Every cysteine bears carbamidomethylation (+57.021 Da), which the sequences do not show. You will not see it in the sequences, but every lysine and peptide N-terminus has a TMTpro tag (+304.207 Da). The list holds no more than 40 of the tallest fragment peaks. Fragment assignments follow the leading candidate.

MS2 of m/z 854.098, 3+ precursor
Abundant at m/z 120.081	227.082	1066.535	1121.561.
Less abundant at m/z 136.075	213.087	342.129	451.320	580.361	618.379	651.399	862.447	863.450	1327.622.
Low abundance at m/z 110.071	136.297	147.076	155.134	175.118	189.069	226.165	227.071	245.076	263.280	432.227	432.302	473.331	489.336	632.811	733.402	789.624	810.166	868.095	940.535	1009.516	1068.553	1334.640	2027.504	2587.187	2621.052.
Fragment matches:
| m/z | ion |
|---|---|
| 120.081 | imm F |
| 1121.561 | y7 |
| 1066.535 | b7 |
| 451.320 | y1 |
| 863.450 | b5 isotope |
| 862.447 | b5 |
| 342.129 | int PDE |
| 580.361 | y2 |
| 618.379 | b3 |
| 213.087 | int PD |
| 651.399 | y3 |
| 489.336 | b2 |
| 1009.516 | b6 |
| 733.402 | b4 |
| 189.069 | int GM |
| 245.076 | int ED |
| 226.165 | y1++ |
Suggested sequence: ALEDEFGMEIPDEEAEK
Est. probability: 90%
Calculated mass: 2559.2547 Da | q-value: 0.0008 | Precursor neutral mass: 2559.272 Da | Cleavage: one end was not made by the enzyme

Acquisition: Digested with trypsin. Data acquired on Orbitrap Exploris 480. Fragments with a clear isotope pattern were recalculated as singly charged ions.